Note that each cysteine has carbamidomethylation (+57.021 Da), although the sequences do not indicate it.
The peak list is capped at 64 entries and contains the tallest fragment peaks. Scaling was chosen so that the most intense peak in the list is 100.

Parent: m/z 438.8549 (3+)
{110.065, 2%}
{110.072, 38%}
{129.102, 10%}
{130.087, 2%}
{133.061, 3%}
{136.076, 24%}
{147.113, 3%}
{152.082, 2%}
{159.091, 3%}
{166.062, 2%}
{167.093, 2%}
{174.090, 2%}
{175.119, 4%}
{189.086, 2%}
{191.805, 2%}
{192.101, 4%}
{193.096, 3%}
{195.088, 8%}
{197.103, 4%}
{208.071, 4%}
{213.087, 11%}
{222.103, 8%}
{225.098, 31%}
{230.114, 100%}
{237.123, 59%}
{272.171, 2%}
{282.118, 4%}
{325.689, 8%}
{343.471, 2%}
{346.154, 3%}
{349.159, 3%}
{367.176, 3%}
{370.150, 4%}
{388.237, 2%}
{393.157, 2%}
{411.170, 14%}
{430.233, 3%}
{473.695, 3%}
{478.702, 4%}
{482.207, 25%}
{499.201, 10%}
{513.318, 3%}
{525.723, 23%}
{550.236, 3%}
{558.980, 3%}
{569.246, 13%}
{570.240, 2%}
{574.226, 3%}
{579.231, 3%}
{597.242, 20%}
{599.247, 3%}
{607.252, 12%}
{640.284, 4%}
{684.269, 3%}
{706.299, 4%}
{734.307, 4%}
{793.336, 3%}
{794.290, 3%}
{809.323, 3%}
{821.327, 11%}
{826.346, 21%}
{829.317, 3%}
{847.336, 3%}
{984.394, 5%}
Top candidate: TYSHGESWHPN
How sure: firm
Modifications: none
Theoretical neutral mass: 1313.5425 Da
Error: +0.3 ppm
Explained intensity: 66%
Observed mass: 1313.543 Da
Explained peaks:
| m/z | ion |
|---|---|
| 230.114 | y(2) |
| 237.123 | a(2) |
| 110.072 | immonium H |
| 225.098 | internal SH |
| 482.207 | y(8)²⁺ |
| 136.076 | immonium Y |
| 525.723 | y(9)²⁺ |
| 826.346 | y(7) |
| 607.252 | y(10)²⁺ |
| 213.087 | y(2)-NH3 |
| 195.088 | internal HG |
| 197.103 | internal SH-CO |
| 640.284 | y(5) |
| 282.118 | internal SHG |
| 159.091 | immonium W |
| 133.061 | y(1) |
| 367.176 | y(3) |
| 473.695 | y(8)-NH3²⁺ |
| 809.323 | y(7)-NH3 |
| 167.093 | internal HG-CO |

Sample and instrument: Species of origin: Homo sapiens. Ion dissociation was performed by HCD.